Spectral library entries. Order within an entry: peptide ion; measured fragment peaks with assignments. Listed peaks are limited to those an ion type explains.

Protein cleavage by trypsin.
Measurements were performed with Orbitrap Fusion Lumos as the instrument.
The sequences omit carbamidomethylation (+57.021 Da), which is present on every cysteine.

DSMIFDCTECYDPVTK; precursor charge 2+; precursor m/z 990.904
  Mz 104.053 Int 52 (Imm-M)
  Mz 120.081 Int 9 (Imm-F)
  Mz 147.112 Int 8 (y1)
  Mz 203.066 Int 10 (b2)
  Mz 248.160 Int 25 (y2)
  Mz 316.096 Int 59 (b3-H2O)
  Mz 334.107 Int 28 (b3)
  Mz 444.282 Int 100 (y4)
  Mz 559.305 Int 10 (y5)
  Mz 1011.441 Int 16 (y8)
  Mz 1387.554 Int 17 (y11)
  Mz 1534.597 Int 17 (y12)
How sure: 0.99

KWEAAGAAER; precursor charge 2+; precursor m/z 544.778
  Mz 101.107 Int 5 (a1)
  Mz 158.092 Int 1 (y1-NH3)
  Mz 159.091 Int 13 (Imm-W)
  Mz 175.119 Int 10 (y1)
  Mz 201.086 Int 1 (internal-EA)
  Mz 287.134 Int 3 (y2-NH3)
  Mz 287.186 Int 2 (a2)
  Mz 298.155 Int 16 (b2-NH3)
  Mz 315.182 Int 7 (b2)
  Mz 316.129 Int 3 (internal-WE)
  Mz 358.173 Int 2 (y3-NH3)
  Mz 375.198 Int 1 (y3)
  Mz 387.165 Int 2 (internal-WEA)
  Mz 426.208 Int 2 (b3-H2O)
  Mz 427.199 Int 3 (b3-NH3)
  Mz 444.223 Int 5 (b3)
  Mz 446.234 Int 2 (y4)
  Mz 480.730 Int 1 (y9++)
  Mz 503.256 Int 17 (y5)
  Mz 515.264 Int 2 (b4)
  Mz 535.771 Int 3 (precursor-H2O++)
  Mz 574.293 Int 23 (y6)
  Mz 586.296 Int 2 (b5)
  Mz 645.330 Int 49 (y7)
  Mz 756.358 Int 8 (y8-H2O)
  Mz 774.372 Int 100 (y8)
  Mz 914.434 Int 1 (b9)
  Mz 942.438 Int 1 (y9-H2O)
  Mz 943.425 Int 3 (y9-NH3)
  Mz 960.451 Int 95 (y9)
  Mz 1088.545 Int 75 (precursor)
How sure: 0.99

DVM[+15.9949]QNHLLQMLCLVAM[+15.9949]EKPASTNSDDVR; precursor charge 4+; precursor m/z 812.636
  Mz 101.071 Int 5 (Imm-Q)
  Mz 104.052 Int 6 (Imm-M)
  Mz 133.042 Int 6 (Imm-C(cam))
  Mz 169.096 Int 3 (internal-PA)
  Mz 171.113 Int 3 (internal-VA)
  Mz 175.118 Int 5 (y1)
  Mz 187.108 Int 13 (a2)
  Mz 215.102 Int 5 (b2)
  Mz 240.132 Int 12 (internal-EK-H2O)
  Mz 246.127 Int 9 (internal-LC-CO)
  Mz 258.145 Int 3 (internal-EK)
  Mz 274.121 Int 11 (internal-LC)
  Mz 274.187 Int 37 (y2)
  Mz 348.121 Int 5 (internal-AM[+15.9949]E)
  Mz 373.191 Int 7 (internal-LQM)
  Mz 389.216 Int 8 (y3)
  Mz 591.270 Int 6 (y5)
  Mz 595.297 Int 4 (y11++)
  Mz 705.314 Int 4 (y6)
  Mz 733.329 Int 8 (y13++)
  Mz 741.305 Int 8 (b6)
  Mz 806.363 Int 5 (y7)
  Mz 842.931 Int 6 (y16-CH4SO++)
  Mz 854.381 Int 16 (b7)
  Mz 874.930 Int 12 (y16++)
  Mz 893.395 Int 7 (y8)
  Mz 967.471 Int 24 (b8)
  Mz 1044.455 Int 4 (y10-NH3)
  Mz 1061.483 Int 100 (y10)
  Mz 1095.523 Int 60 (b9)
  Mz 1189.574 Int 4 (y11)
  Mz 1226.565 Int 35 (b10)
  Mz 1318.607 Int 6 (y12)
  Mz 1339.650 Int 10 (b11)
  Mz 1536.709 Int 25 (y14)
  Mz 1635.760 Int 18 (y15)
  Mz 1844.875 Int 14 (y17-CH4SO)
  Mz 1908.884 Int 27 (y17)
  Mz 2021.959 Int 9 (y18)
How sure: 0.99